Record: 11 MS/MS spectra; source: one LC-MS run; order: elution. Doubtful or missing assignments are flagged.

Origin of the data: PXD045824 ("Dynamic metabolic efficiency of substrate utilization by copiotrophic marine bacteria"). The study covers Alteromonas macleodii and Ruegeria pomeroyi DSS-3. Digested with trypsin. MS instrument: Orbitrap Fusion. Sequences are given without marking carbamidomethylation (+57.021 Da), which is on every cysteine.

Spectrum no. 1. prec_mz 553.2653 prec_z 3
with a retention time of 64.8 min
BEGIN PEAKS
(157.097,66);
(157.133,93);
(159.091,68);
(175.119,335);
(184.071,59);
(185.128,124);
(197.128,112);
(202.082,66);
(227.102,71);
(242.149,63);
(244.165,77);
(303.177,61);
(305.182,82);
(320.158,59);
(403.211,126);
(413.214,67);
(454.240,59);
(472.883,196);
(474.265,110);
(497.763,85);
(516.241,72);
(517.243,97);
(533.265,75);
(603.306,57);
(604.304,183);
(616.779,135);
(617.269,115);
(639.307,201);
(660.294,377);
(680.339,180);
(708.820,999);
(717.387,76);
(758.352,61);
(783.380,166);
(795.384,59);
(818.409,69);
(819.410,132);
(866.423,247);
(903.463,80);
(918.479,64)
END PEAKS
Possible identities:
  AAVPSGASTGAYEAVER and a sodium ion in place of a proton (+21.982 Da), position not fixed by the fragments, low
Peak annotations:
175.119: y1 +R
474.265: y4 +AVE
616.779: y12(2+)
660.294: y13(2+) +S
708.820: y14(2+) +P
472.883: y14(3+)
758.352: y15(2+) +V
242.149: b3 +AAV

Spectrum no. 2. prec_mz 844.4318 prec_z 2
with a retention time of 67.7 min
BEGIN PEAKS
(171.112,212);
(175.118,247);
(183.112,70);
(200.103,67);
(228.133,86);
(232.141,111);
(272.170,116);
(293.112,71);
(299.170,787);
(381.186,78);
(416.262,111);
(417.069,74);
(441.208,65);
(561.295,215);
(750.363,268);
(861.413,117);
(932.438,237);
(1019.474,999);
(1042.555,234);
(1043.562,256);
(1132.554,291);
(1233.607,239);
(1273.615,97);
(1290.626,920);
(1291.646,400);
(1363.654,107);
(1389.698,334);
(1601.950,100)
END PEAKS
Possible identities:
  VAQVGTISANGESEIGR, high
Peak annotations:
175.118: y1 +R
232.141: y2 +G
561.295: y5 +SEI
861.413: y8 +NGE
932.438: y9 +A
1019.474: y10 +S
1132.554: y11 +I
1233.607: y12 +T
1290.626: y13 +G
1389.698: y14 +V
171.112: b2 +VA
299.170: b3 +Q
1273.615: y13-NH3
750.363: y15-H2O(2+)
200.103: internal-AQ
228.133: internal-QV

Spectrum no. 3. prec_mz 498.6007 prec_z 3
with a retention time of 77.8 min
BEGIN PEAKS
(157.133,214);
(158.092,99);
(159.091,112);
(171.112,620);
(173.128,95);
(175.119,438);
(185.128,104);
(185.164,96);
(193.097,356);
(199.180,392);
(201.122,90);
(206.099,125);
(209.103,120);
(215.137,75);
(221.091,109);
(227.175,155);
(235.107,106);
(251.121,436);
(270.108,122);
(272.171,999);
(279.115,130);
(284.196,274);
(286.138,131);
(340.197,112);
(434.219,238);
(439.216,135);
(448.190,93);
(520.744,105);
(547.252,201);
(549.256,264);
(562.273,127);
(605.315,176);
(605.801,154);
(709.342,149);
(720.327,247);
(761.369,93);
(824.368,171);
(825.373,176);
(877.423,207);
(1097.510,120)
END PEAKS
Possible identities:
  VAILGYGSQGHAHAL, high
Peak annotations:
340.197: y3 +HAL
605.315: y6 +GHA
877.423: y9 +GSQ
439.216: y9(2+)
520.744: y10(2+) +Y
1097.510: y11 +G
549.256: y11(2+)
605.801: y12(2+) +L
171.112: b2 +VA
284.196: b3 +I
185.128: y2-H2O

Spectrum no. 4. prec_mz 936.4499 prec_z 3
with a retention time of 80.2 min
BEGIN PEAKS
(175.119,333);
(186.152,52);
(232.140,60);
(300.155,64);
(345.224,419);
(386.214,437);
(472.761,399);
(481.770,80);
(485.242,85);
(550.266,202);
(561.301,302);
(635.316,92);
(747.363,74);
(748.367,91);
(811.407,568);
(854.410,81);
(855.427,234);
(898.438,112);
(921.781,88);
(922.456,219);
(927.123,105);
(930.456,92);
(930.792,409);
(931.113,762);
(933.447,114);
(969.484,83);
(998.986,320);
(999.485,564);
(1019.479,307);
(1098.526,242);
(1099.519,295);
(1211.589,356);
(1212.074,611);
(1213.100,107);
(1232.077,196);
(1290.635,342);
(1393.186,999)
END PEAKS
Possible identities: unidentified

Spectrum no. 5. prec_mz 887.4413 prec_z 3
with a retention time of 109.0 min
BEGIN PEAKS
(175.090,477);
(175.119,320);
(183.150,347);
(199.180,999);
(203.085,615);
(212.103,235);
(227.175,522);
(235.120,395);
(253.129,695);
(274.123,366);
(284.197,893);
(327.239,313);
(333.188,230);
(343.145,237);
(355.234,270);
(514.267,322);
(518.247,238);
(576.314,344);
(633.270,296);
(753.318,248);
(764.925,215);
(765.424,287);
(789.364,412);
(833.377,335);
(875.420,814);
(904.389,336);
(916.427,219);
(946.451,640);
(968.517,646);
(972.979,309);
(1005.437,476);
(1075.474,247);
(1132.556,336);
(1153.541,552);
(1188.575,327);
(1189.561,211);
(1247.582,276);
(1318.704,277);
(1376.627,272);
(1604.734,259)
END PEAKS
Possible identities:
  LIGAPPGYVGFDQGGLLTDGVDQHPH, fairly high
Peak annotations:
253.129: y2 +PH
518.247: y4 +QH
633.270: y5 +D
789.364: y7 +GV
904.389: y8 +D
1005.437: y9 +T
946.451: y18(2+)
1153.541: y22(2+)
227.175: b2 +LI
284.197: b3 +G
355.234: b4 +A
235.120: y2-H2O
199.180: a2
327.239: a4
514.267: internal-PPGYV

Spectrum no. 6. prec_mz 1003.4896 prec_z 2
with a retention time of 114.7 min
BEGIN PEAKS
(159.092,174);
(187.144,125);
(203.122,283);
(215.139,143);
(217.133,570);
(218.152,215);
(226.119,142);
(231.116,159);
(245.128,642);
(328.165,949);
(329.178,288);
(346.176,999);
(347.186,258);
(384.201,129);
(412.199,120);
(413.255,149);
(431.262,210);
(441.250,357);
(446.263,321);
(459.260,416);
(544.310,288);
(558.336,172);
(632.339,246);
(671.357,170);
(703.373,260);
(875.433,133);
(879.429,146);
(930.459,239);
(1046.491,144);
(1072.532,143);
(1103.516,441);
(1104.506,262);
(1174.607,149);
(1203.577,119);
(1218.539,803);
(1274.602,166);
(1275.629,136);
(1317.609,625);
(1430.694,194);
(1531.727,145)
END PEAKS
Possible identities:
  MVPFTIVN(deam)GGNGDAWVEAK, high
Peak annotations:
218.152: y2 +AK
347.186: y3 +E
446.263: y4 +V
632.339: y5 +W
703.373: y6 +A
875.433: y8 +GD
1046.491: y10 +GN
1103.516: y11 +G
1218.539: y12 +N(deam)
1317.609: y13 +V
1430.694: y14 +I
1531.727: y15 +T
231.116: b2 +MV
328.165: b3 +P
329.178: y3-H2O
879.429: y17-H2O(2+)
671.357: b6-H2O
203.122: a2
187.144: internal-TI-CO
215.139: internal-TI
217.133: internal-PF-CO
245.128: internal-PF
346.176: internal-PFT
459.260: internal-PFTI
159.092: imm. W

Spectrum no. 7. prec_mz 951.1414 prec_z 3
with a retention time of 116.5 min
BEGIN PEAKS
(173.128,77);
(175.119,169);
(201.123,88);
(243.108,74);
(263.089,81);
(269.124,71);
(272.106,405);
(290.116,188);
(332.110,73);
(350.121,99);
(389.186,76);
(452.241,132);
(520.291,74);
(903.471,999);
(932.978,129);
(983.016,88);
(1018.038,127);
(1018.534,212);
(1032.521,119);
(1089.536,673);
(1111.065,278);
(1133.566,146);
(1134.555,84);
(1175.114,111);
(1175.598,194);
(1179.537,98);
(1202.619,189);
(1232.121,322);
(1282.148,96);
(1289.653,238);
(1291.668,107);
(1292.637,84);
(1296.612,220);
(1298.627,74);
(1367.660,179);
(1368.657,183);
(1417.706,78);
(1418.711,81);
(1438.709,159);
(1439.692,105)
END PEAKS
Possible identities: unidentified

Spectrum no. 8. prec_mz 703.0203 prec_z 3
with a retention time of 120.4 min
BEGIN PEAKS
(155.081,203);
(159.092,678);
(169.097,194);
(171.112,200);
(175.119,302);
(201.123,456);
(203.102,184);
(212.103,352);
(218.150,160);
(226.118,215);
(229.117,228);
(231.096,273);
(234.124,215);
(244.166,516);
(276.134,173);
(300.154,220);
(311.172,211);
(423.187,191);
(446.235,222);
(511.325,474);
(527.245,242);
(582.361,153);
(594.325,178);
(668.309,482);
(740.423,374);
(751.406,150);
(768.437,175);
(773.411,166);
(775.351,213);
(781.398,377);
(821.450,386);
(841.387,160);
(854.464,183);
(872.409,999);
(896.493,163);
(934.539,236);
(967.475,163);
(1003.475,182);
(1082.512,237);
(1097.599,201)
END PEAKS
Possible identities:
  NFDGTVVLLFQPAEEGGGGAK picked at isotope +1, low
Peak annotations:
218.150: y2 +AK
446.235: y6
775.351: y9 +AEE
872.409: y10 +P
201.123: y2-NH3
234.124: a2

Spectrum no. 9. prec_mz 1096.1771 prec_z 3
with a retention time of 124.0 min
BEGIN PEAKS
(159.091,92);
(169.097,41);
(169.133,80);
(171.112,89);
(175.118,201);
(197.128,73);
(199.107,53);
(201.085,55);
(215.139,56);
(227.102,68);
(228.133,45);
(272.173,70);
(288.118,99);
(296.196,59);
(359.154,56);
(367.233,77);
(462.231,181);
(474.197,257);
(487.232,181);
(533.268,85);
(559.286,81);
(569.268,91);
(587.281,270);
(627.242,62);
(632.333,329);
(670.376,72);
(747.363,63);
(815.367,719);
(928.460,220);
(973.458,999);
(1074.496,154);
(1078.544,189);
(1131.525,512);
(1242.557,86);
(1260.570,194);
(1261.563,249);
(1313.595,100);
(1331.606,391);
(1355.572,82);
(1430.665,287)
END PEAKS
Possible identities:
  TADWIIDIGPEGGDGGGMIVAEGTPEDVAASER picked at isotope +1, fairly high
Peak annotations:
175.118: y1 +R
462.231: y4 +ASE
533.268: y5 +A
632.333: y6 +V
747.363: y7 +D
973.458: y9 +PE
487.232: y9(2+)
1074.496: y10 +T
1131.525: y11 +G
1260.570: y12 +E
1331.606: y13 +A
1430.665: y14 +V
288.118: b3 +TAD
474.197: b4 +W
587.281: b5 +I
1242.557: y12-H2O
1313.595: y13-H2O
569.268: b5-H2O
559.286: a5
171.112: internal-IG
199.107: internal-TP
201.085: internal-AE
227.102: internal-PE
359.154: internal-AEGT
159.091: imm. W
1261.563: y12 13C

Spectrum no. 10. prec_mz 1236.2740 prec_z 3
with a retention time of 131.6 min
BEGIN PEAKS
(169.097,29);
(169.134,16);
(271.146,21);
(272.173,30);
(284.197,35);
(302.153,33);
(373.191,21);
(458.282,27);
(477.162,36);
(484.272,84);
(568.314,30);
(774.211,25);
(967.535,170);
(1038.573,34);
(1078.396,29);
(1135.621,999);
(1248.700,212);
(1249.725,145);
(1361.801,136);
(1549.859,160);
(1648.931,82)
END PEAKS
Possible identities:
  DLTWHFVSN(deam)HVAEIYTASEQEIIEAM(ox)KLTWK, very low
  DLTWHFVSNHVAEIYTASEQEIIEAM(ox)KLTWK picked at isotope +1, very low
  DLTWHFVSNHVAEIYTASEQ(deam)EIIEAM(ox)KLTWK, very low
Peak annotations for the leading candidate:
1135.621: y9
568.314: y9(2+)
1248.700: y10 +I

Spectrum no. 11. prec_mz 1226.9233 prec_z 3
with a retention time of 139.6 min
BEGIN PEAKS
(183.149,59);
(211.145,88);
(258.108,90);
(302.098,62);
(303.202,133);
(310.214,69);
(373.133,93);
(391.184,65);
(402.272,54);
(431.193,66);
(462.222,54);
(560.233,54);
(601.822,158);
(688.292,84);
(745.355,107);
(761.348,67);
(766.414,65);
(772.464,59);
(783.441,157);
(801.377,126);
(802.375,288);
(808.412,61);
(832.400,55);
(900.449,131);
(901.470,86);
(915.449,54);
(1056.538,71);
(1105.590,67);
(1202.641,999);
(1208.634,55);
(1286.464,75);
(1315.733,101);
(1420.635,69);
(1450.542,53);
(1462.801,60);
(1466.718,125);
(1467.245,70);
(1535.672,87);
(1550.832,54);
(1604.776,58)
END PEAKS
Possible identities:
  VDGEAFEGGSAEDYPLVLGSNSFIPGFEEQLVGVK and a sodium ion in place of a proton (+21.982 Da), position not fixed by the fragments, low
Peak annotations:
303.202: y3 +GVK
402.272: y4 +V
772.464: y7 +EQL
1105.590: y10 +GFE
1202.641: y11 +P
601.822: y11(2+)
1315.733: y12 +I
1462.801: y13 +F
1286.464: b13
766.414: y14-H2O(2+)
183.149: internal-PL-CO
211.145: internal-PL
258.108: internal-EQ
302.098: internal-DGE
310.214: internal-PLV
373.133: internal-DGEA
431.193: internal-PGFE
560.233: internal-PGFEE
688.292: internal-PGFEEQ